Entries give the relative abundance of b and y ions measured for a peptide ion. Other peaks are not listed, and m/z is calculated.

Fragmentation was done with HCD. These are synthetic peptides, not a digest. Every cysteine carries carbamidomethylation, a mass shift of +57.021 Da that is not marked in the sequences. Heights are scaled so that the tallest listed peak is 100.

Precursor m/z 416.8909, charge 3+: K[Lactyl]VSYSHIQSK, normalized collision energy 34
[699.378,100] "y6+"
[475.287,68] "y4+"
[350.193,64] "y6++"
[234.145,59] "y2+"
[306.677,54] "y5++"
[147.113,53] "y1+"
[475.241,49] "y8++"
[612.346,42] "y5+"
[362.203,40] "y3+"
[949.474,34] "y8+"
[862.442,25] "y7+"
[387.224,23] "b3+"

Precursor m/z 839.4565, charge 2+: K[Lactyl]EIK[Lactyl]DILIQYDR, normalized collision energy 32
[330.166,100] "b2+"
[1035.547,73] "y8+"
[443.250,61] "b3+"
[1235.663,57] "y9+"
[581.268,47] "y4+"
[807.436,46] "y6+"
[175.119,39] "y1+"
[1348.747,37] "y10+"
[694.352,35] "y5+"
[920.520,31] "y7+"
[453.209,25] "y3+"
[758.393,16] "b5+"
[1477.790,11] "y11+"
[290.146,9] "y2+"
[871.477,9] "b6+"
[643.366,8] "b4+"
[984.561,5] "b7+"
[674.877,3] "y10++"
[1097.645,1] "b8+"
[1225.704,1] "b9+"
[549.326,1] "b8++"

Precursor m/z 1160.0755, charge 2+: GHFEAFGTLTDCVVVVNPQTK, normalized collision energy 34
[473.272,100] "y4+"
[195.088,90] "b2+"
[342.156,60] "b3+"
[587.315,56] "y5+"
[542.236,50] "b5+"
[471.199,30] "b4+"
[686.383,27] "y6+"
[689.304,27] "b6+"
[785.452,25] "y7+"
[248.160,18] "y2+"
[1534.699,17] "b14+"
[1359.694,13] "y12+"
[1633.768,12] "b15+"
[1630.847,12] "y15+"
[847.373,12] "b8+"
[960.457,12] "b9+"
[1143.619,12] "y10+"
[884.520,11] "y8+"
[1435.631,10] "b13+"
[376.219,8] "y3+"
[1176.532,8] "b11+"
[1732.836,7] "b16+"
[1258.646,6] "y11+"
[746.326,6] "b7+"

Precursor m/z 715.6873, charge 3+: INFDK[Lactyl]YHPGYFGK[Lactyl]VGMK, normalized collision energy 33
[1155.587,100] "y10+"
[228.134,28] "b2+"
[959.464,27] "y15++"
[335.175,24] "y3+"
[1016.485,20] "y16++"
[885.930,16] "y14++"
[1058.534,16] "y9+"
[434.243,15] "y4+"
[147.113,13] "y1+"
[1292.646,12] "y11+"
[691.381,12] "y6+"
[828.416,12] "y13++"
[838.449,11] "y7+"
[646.826,9] "y11++"
[578.297,8] "y10++"
[278.153,7] "y2+"
[1001.512,6] "y8+"
[1455.709,4] "y12+"
[634.359,4] "y5+"
[728.358,2] "y12++"
[999.975,1] "b16++"
[1655.825,1] "y13+"
[375.203,1] "b3+"
[990.468,1] "b7+"
[756.351,1] "b12++"

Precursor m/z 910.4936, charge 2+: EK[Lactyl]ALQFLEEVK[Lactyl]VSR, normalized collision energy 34
[1178.642,100] "y9+"
[1031.573,66] "y8+"
[1306.700,63] "y10+"
[918.489,62] "y7+"
[401.203,61] "b3+"
[1490.821,48] "y12+"
[330.166,46] "b2+"
[1419.784,39] "y11+"
[789.446,31] "y6+"
[660.404,28] "y5+"
[561.336,28] "y4+"
[175.119,23] "y1+"
[262.151,20] "y2+"
[361.219,16] "y3+"
[514.287,8] "b4+"

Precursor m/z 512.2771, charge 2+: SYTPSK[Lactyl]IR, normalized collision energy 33
[672.404,100] "y5+"
[336.706,36] "y5++"
[773.452,33] "y6+"
[251.103,32] "b2+"
[575.351,24] "y4+"
[175.119,15] "y1+"
[352.150,7] "b3+"
[387.229,6] "y6++"
[288.203,5] "y2+"
[488.319,4] "y3+"

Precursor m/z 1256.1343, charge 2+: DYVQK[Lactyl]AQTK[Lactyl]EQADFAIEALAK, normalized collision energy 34
[279.098,100] "b2+"
[378.166,48] "b3+"
[531.314,46] "y5+"
[706.341,39] "b5+"
[1606.832,31] "y14+"
[218.150,31] "y2+"
[715.435,27] "y7+"
[862.503,26] "y8+"
[402.271,26] "y4+"
[644.398,25] "y6+"
[1505.785,23] "y13+"
[1305.668,21] "y12+"
[506.225,21] "b4+"
[977.530,19] "y9+"
[777.378,19] "b6+"
[1176.626,19] "y11+"
[1048.567,16] "y10+"
[331.234,15] "y3+"
[147.113,13] "y1+"
[1805.928,12] "y16+"
[732.354,9] "b11++"